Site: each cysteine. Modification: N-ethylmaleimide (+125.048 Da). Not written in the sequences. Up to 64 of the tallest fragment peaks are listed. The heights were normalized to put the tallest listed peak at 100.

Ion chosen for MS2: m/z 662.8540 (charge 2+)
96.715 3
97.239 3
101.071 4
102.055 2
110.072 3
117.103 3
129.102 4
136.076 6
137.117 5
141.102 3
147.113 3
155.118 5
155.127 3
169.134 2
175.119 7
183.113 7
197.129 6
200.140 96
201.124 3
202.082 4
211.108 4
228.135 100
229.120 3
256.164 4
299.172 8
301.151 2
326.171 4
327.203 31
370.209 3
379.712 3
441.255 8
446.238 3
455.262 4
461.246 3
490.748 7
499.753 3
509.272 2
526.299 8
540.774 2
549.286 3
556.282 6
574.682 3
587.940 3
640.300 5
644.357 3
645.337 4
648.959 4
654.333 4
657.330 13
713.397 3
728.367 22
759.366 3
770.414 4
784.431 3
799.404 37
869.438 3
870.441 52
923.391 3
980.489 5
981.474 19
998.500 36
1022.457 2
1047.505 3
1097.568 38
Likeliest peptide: NIVQAAATDNTAK[Label:13C(6)15N(2)]
Confidence in the match: very strong
Mods: a heavy SILAC label on K13 | Formula: C48[13C]6H93N15[15N]2O21 | Monoisotopic mass: 1323.6874 Da | Precursor error: +4.6 ppm | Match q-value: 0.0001 | Taxon: Drosophila melanogaster | Precursor neutral mass: 1323.693 Da
Identified fragments: immonium Q (101.071) | y1-18 (137.117) | y1 (155.127) | a2 (200.140) | b2-17 (211.108) | b2 (228.135) | internal VQA (299.172) | b3 (327.203) | internal VQAA (370.209) | y4 (441.255) | b4 (455.262) | y10-18^2 (490.748) | y10^2 (499.753) | b5-17 (509.272) | b5 (526.299) | y11-17^2 (540.774) | y11^2 (549.286) | y5 (556.282) | y6-17 (640.300) | prec-17^2 (654.333) | y6 (657.330) | y7 (728.367) | y8 (799.404) | y9 (870.441) | b10-18 (980.489) | b10 (998.500) | y11 (1097.568)

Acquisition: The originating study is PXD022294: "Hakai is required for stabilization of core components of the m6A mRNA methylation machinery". The biological material was derived from Drosophila melanogaster. Sample conditions: strain: S2R+; material: cells; silac mix: Hakai knockdown (heavy) vs lacZ control knockdown (light), forward. Digestion protease: trypsin. Spectra were recorded on Q Exactive Plus using HCD fragmentation.